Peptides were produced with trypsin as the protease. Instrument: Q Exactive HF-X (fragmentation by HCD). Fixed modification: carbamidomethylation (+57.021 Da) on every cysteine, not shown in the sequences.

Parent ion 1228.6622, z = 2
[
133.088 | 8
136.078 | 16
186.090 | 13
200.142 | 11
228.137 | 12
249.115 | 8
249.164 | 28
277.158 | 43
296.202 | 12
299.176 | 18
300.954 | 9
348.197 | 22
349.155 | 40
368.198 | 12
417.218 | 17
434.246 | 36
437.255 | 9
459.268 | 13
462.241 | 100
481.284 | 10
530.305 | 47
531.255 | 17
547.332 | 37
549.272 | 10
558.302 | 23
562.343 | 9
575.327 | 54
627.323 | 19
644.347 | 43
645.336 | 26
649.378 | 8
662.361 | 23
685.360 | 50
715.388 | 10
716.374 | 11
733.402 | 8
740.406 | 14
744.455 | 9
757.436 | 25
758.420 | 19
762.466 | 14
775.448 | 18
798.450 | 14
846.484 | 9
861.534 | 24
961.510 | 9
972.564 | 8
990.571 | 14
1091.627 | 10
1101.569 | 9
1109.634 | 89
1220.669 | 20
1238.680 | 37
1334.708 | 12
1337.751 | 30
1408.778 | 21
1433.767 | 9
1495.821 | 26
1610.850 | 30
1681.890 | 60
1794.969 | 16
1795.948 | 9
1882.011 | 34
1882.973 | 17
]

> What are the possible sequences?
IYANISIADSAVEPTLIHSIVTE, near certain

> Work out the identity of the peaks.
Imm-Y: 136.078
internal AN: 186.090
internal NI-CO: 200.142
internal NI: 228.137
a2: 249.164
b2: 277.158
internal ANI: 299.176
b3: 348.197
internal YAN: 349.155
a4: 434.246
internal HSIV: 437.255
b4: 462.241
a5: 547.332
b5-NH3: 558.302
internal PTLIH: 562.343
b5: 575.327
b6-H2O: 644.347
b6-NH3: 645.336
internal PTLIHS: 649.378
b6: 662.361
y6: 685.360
b7-H2O: 757.436
b7-NH3: 758.420
b7: 775.448
y7: 798.450
b8: 846.484
b9: 961.510
y10-H2O: 1091.627
b11-H2O: 1101.569
y10: 1109.634
y11-H2O: 1220.669
y11: 1238.680
y12: 1337.751
y13: 1408.778
y14: 1495.821
y15: 1610.850
y16: 1681.890
y17: 1794.969
y18: 1882.011

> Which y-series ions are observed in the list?
y6, y7, y10, y11, y12, y13, y14, y15, y16, y17 and y18.

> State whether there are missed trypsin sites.
No.

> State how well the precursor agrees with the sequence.
The m/z calculates to 1228.6496, so the error is +10.3 ppm.

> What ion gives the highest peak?
m/z 462.241 corresponds to b4, i.e. the first 4 residues (IYAN), charge 1+.